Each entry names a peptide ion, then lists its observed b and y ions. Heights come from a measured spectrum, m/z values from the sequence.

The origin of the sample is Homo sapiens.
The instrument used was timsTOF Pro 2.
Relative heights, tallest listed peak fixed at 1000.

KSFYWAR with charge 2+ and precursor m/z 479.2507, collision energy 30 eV
* 829.399/1000 (y6)
* 742.367/934 (y5)
* 595.299/341 (y4)
* 216.134/338 (b2)
* 526.266/263 (b4)
* 783.382/210 (b6)
* 432.235/189 (y3)
* 712.345/54 (b5)

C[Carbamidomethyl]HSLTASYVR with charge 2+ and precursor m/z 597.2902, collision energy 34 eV
* 696.367/1000 (y6)
* 896.484/873 (y8)
* 498.213/725 (b4)
* 595.320/624 (y5)
* 670.298/503 (b6)
* 809.452/483 (y7)
* 437.251/383 (y3)
* 298.097/282 (b2)

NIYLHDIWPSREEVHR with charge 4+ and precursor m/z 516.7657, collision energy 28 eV
* 505.262/1000 (y8^2+)
* 712.357/387 (y11^2+)
* 598.302/380 (y9^2+)
* 869.452/350 (b7)
* 780.887/304 (y12^2+)
* 654.844/192 (y10^2+)
* 528.269/34 (b8^2+)

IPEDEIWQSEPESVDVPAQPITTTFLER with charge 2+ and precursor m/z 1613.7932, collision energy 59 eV
* 697.340/1000 (b6)
* 1077.594/884 (y9)
* 665.362/791 (y5)
* 766.409/709 (y6)
* 1587.838/674 (y14)
* 1227.553/628 (b10)
* 417.246/582 (y3)
* 1011.478/570 (b8)
* 584.256/477 (b5)
* 1098.510/430 (b9)
* 867.457/221 (y7)
* 1373.742/105 (y12)

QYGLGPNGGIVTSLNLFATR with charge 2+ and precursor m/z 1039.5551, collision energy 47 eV
* 730.352/1000 (b7)
* 494.272/984 (y4)
* 349.151/881 (b3)
* 1022.563/770 (y9)
* 1616.875/738 (y16)
* 292.129/714 (b2)
* 1056.547/714 (b11)
* 921.515/667 (y8)
* 1121.631/619 (y10)
* 519.256/548 (b5)
* 1157.595/548 (b12)
* 1291.737/524 (y12)
* 1559.854/516 (y15)
* 787.373/484 (b8)
* 1584.838/437 (b16)
* 462.235/428 (b4)
* 834.483/389 (y7)
* 607.356/325 (y5)
* 1234.715/310 (y11)
* 721.399/294 (y6)
* 957.479/254 (b10)

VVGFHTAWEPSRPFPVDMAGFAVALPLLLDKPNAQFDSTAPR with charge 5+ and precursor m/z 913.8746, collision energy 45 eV
* 806.407/1000 (b14^2+)
* 641.341/924 (b6)
* 666.339/674 (y12^2+)
* 1165.065/599 (b21^2+)
* 1200.583/582 (b22^2+)
* 942.005/558 (y17^2+)
* 961.981/512 (b17^2+)
* 1250.118/477 (b23^2+)
* 1091.531/459 (b20^2+)
* 540.293/419 (b5)
* 1027.500/401 (b9)
* 1034.065/372 (y19^2+)
* 836.936/366 (y15^2+)
* 780.394/337 (y14^2+)
* 898.457/326 (b8)
* 1367.686/326 (b12)
* 1119.118/320 (y21^2+)
* 1285.636/320 (b24^2+)
* 531.289/314 (y5)
* 1027.501/267 (b18^2+)
* 1083.599/244 (y20^2+)
* 1342.178/215 (b25^2+)
* 992.480/180 (y9)
* 1203.575/180 (y11)
* 998.547/169 (y18^2+)
* 1106.522/157 (y10)
* 723.852/52 (y13^2+)